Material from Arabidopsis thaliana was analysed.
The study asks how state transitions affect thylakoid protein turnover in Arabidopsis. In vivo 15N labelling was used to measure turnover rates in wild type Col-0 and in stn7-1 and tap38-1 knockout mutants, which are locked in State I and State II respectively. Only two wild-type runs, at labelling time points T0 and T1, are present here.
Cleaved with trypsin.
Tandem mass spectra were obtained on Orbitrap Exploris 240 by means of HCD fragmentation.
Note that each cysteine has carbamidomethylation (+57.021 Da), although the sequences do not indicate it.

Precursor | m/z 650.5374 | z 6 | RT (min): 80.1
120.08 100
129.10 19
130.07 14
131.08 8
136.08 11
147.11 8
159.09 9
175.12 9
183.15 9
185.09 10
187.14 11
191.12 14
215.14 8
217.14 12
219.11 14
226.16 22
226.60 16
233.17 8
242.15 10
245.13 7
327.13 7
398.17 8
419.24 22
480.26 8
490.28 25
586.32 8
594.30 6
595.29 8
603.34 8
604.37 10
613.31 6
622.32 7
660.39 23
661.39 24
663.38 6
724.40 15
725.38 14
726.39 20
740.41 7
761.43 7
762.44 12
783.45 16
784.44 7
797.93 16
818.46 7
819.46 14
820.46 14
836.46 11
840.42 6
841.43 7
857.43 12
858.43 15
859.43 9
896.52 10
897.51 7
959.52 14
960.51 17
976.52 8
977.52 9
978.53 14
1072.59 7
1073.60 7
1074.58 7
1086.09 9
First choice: LPPFITNLFAFLQPKPPPATIDANAPKPTGEKEPLK
How sure: about even, 60%
Also possible: something unlisted - about even, 40%
Measured neutral mass: 3897.181 Da
Identified fragments:
120.08 100 Imm-F
129.10 19 y1-H2O
130.07 14 ?
131.08 8 ?
136.08 11 ?
147.11 8 y1
159.09 9 ?
175.12 9 ?
183.15 9 a2
185.09 10 ?
187.14 11 ?
191.12 14 ?
215.14 8 ?
217.14 12 ?
219.11 14 ?
226.16 22 ?
226.60 16 ?
233.17 8 ?
242.15 10 ?
245.13 7 ?
327.13 7 ?
398.17 8 ?
419.24 22 ?
480.26 8 ?
490.28 25 ?
586.32 8 ?
594.30 6 ?
595.29 8 ?
603.34 8 y11-H2O++
604.37 10 ?
613.31 6 ?
622.32 7 ?
660.39 23 ?
661.39 24 ?
663.38 6 ?
724.40 15 y21+++
725.38 14 ?
726.39 20 ?
740.41 7 y14++
761.43 7 ?
762.44 12 ?
783.45 16 b7
784.44 7 ?
797.93 16 y15++
818.46 7 ?
819.46 14 ?
820.46 14 ?
836.46 11 ?
840.42 6 ?
841.43 7 ?
857.43 12 ?
858.43 15 ?
859.43 9 ?
896.52 10 b8
897.51 7 ?
959.52 14 ?
960.51 17 ?
976.52 8 ?
977.52 9 ?
978.53 14 ?
1072.59 7 ?
1073.60 7 ?
1074.58 7 ?
1086.09 9 y21++
Looks chimeric with: DPNATIIMLGTGTGIAPFR, charge 3, m/z 649.02; its peaks: y1 175.12, b3 327.13, b4 398.17, y3 419.24, y4 490.28, y6 660.39, y7 761.43, y8 818.46, y10 976.52